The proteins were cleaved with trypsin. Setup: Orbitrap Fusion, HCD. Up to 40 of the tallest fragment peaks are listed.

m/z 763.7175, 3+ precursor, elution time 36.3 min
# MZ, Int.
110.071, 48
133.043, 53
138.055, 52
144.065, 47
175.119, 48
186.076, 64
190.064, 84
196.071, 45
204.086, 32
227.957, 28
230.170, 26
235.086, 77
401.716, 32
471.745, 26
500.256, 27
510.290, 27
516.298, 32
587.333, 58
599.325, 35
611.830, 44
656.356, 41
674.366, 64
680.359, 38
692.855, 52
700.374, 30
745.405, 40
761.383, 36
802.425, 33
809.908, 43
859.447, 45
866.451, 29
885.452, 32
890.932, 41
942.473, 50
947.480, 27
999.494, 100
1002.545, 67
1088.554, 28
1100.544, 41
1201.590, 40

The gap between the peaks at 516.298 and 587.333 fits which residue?
Observed difference: 71.035. Matching residue: alanine (A). Residue mass: 71.037.

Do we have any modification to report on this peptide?
Yes, namely a TMT 6/10/11-plex tag on the N-terminus.

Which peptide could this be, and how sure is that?
(tmt)-SAAGASAGGTGATTGGGGATGGGGPVR (confidence 99%)

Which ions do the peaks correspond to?
- 175.119: y1
- 230.170: tag ion
- 471.745: y12^2+
- 500.256: y13^2+
- 516.298: b4
- 587.333: b5
- 599.325: y7
- 656.356: b6-H2O
- 674.366: b6
- 700.374: y8
- 745.405: b7
- 802.425: b8
- 859.447: b9
- 885.452: y11
- 942.473: y12
- 999.494: y13
- 1088.554: b12
- 1100.544: y14
- 1201.590: y15

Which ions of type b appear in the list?
b4, b5, b6, b7, b8, b9 and b12.